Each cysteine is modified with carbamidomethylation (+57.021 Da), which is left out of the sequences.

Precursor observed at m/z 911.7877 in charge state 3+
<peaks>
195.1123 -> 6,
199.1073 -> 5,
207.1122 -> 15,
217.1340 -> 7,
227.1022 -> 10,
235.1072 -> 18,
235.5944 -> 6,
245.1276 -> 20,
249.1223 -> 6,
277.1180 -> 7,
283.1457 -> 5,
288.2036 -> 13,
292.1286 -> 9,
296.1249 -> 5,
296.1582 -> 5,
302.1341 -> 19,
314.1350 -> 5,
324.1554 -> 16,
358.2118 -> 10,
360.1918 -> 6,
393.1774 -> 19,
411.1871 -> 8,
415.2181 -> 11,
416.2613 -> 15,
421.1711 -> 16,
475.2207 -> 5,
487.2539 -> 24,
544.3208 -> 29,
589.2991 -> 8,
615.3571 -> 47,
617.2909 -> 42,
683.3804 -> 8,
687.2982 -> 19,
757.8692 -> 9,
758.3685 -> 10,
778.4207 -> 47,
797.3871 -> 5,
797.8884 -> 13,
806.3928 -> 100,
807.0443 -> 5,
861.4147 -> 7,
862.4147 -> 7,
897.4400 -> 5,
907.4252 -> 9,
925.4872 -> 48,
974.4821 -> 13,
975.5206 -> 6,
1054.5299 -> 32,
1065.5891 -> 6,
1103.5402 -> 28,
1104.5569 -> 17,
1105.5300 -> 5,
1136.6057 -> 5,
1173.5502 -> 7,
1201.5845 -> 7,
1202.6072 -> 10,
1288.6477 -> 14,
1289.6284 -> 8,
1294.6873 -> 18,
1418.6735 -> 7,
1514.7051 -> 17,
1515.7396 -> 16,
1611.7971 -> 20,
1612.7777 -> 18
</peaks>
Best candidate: unknown
Measured neutral mass: 2732.341 Da

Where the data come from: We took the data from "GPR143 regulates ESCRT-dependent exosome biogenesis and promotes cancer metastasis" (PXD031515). The sample material stems from Homo sapiens. The measurements were made on Q Exactive.